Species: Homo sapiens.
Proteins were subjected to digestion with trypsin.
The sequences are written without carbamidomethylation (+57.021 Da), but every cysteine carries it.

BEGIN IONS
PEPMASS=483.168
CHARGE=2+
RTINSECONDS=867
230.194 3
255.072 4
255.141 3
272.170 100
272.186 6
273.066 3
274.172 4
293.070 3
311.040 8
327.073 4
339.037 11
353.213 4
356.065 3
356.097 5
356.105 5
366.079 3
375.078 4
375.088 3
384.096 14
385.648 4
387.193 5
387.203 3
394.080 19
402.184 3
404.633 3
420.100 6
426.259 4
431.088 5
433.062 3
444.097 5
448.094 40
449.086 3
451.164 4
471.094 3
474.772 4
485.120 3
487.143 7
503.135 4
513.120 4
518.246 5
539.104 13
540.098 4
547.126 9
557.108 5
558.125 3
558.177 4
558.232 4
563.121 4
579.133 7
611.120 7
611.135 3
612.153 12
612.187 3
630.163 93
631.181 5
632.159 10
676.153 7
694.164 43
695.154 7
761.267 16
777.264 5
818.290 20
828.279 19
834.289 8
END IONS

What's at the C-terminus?
R, arginine.

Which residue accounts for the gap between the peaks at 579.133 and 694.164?
The peaks are 115.031 apart, matching aspartate (D) with residue mass 115.027.

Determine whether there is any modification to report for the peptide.
Yep: oxidation on M1 and phosphorylation on Y3.

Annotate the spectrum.
255.141 -> y2-NH3, 272.170 -> y2, 384.096 -> b3-CH4SO, 387.203 -> y3, 420.100 -> a3, 448.094 -> b3, 451.164 -> p-CH4SO(2+), 518.246 -> y4, 547.126 -> GY[Phospho]MD internal, 579.133 -> b4, 630.163 -> b5-CH4SO, 676.153 -> b5-H2O, 694.164 -> b5, 761.267 -> y5, 818.290 -> y6

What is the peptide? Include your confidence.
1) M[Oxidation]GY[Phospho]MDPR (99%)

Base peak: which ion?
The m/z 272.170 peak is y2, meaning the last 2 residues (PR), charge 1+.

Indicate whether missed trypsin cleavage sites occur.
None were missed.